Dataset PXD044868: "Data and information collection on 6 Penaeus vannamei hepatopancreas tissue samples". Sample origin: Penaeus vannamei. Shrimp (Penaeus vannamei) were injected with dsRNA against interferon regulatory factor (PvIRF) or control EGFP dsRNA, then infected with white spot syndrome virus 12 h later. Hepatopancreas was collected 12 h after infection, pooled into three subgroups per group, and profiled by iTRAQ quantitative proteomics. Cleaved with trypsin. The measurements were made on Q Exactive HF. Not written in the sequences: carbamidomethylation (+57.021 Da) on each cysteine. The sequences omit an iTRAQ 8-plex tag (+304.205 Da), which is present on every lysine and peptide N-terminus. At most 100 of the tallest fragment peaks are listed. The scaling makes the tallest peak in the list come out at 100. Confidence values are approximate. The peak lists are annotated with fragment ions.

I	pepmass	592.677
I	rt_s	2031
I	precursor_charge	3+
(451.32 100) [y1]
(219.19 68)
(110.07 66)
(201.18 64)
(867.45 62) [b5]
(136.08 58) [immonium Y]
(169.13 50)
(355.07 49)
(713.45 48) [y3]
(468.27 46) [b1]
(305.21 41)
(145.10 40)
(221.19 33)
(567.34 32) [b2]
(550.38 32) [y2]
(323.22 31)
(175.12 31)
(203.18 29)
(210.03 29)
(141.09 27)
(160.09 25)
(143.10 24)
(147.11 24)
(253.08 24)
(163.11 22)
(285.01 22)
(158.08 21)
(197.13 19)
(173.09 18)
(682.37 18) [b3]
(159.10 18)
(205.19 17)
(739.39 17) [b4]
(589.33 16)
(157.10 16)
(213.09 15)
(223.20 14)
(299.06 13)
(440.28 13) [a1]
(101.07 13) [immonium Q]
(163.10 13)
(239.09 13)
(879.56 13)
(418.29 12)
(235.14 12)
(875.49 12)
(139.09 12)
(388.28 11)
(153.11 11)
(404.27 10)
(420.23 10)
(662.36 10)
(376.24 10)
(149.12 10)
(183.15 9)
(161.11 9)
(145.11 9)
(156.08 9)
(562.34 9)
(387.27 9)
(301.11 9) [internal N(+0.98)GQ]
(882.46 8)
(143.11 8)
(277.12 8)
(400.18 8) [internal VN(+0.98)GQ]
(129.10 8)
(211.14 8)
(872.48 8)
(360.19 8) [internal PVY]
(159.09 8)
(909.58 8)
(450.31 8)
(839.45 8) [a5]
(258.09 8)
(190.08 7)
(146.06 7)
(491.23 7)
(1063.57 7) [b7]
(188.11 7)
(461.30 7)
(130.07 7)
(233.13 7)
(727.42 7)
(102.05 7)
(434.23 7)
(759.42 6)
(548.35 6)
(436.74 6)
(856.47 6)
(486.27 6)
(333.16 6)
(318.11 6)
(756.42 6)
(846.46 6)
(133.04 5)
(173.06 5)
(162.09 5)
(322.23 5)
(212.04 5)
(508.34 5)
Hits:
1. YVN(+0.98)GQPVYVK [99%]
Formula: C69[13C]14H130N18[15N]2O22 | Monoisotopic mass: 1775.0079 Da | Intensity explained: 27% | Cleavages seen: 8 of 9 | Taxon: Penaeus vannamei | Neutral mass: 1775.009 Da | Order not shown by the fragments: P6-V7